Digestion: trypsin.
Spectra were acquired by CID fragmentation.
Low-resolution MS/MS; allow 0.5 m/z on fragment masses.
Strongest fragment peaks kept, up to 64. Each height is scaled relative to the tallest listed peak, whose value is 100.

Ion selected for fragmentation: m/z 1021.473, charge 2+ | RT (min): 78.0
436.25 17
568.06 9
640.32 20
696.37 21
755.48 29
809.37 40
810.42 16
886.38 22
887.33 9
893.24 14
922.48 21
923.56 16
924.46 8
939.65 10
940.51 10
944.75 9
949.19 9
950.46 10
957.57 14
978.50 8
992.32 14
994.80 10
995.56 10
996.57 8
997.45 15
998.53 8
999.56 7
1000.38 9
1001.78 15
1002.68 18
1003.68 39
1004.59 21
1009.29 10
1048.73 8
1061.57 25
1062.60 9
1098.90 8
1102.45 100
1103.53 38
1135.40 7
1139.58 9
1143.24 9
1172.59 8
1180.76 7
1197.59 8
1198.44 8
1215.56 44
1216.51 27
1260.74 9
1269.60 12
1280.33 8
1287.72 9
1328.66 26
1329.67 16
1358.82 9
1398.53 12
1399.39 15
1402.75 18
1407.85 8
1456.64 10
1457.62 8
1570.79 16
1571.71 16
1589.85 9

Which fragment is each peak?
436.25 [y4] | 640.32 [y6 +GF] | 755.48 [y7 +D] | 886.38 [y8 +M] | 1102.45 [y10 +SE] | 1215.56 [y11 +L] | 1328.66 [y12 +L] | 1456.64 [y13 +Q] | 1570.79 [y14 +N] | 893.24 [y16^2+ +TL] | 940.51 [b8] | 1287.72 [b11 +SEM] | 1402.75 [b12 +D] | 997.45 [y9-H2O] | 1197.59 [y11-H2O] | 696.37 [b6-H2O] | 809.37 [b7-H2O] | 922.48 [b8-H2O] | 1139.58 [b10-NH3] | 1269.60 [b11-H2O] | 1589.85 [b14-NH3] | 887.33 [y8 isotope] | 998.53 [y9-H2O isotope] | 1103.53 [y10 isotope] | 1216.51 [y11 isotope] | 1329.67 [y12 isotope] | 1457.62 [y13 isotope] | 1571.71 [y14 isotope]

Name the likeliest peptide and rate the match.
EQTLNQLLSEMDGFDSSK
ID confidence: confident, 99%

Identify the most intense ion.
It is y10 at m/z 1102.45: the last 10 residues (SEMDGFDSSK), charge 1+.

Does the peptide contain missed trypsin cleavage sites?
Count: 0.

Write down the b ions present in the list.
b8, b11 and b12.